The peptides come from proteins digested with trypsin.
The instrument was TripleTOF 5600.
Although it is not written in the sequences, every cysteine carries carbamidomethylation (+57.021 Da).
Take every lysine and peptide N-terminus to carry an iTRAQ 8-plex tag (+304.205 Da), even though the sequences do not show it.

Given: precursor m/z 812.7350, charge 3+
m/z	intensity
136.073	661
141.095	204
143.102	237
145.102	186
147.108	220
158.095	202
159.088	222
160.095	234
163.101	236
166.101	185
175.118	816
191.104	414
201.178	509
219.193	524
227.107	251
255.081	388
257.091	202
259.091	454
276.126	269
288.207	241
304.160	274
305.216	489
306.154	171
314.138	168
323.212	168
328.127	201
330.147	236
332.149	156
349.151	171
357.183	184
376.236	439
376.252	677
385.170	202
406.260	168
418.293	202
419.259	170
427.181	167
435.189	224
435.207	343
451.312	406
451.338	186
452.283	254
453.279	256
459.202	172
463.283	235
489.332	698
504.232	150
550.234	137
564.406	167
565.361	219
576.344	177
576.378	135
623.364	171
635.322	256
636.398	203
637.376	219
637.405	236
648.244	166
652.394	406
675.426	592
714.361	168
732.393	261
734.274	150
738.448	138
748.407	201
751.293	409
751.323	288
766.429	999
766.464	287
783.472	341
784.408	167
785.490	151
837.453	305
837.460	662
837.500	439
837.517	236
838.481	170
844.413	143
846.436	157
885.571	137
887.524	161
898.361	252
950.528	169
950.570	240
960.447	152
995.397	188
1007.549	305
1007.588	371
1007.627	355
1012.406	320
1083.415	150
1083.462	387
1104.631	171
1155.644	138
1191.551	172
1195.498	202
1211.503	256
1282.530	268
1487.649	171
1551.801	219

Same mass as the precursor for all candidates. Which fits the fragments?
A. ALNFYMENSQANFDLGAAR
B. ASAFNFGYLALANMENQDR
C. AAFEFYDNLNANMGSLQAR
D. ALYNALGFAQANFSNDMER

Answer: D

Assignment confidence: confident
Fragment ions: 136.073 -> immonium Y, 158.095 -> y(1)-NH3, 175.118 -> y(1), 304.160 -> y(2), 349.151 -> YNA internal, 376.252 -> b(1), 435.207 -> y(3), 489.332 -> b(2), 550.234 -> y(4), 652.394 -> b(3), 734.274 -> y(6)-NH3, 751.293 -> y(6), 766.429 -> b(4), 898.361 -> y(7), 950.570 -> b(6), 995.397 -> y(8)-NH3, 1007.588 -> b(7), 1012.406 -> y(8), 1083.462 -> y(9), 1211.503 -> y(10), 1282.530 -> y(11)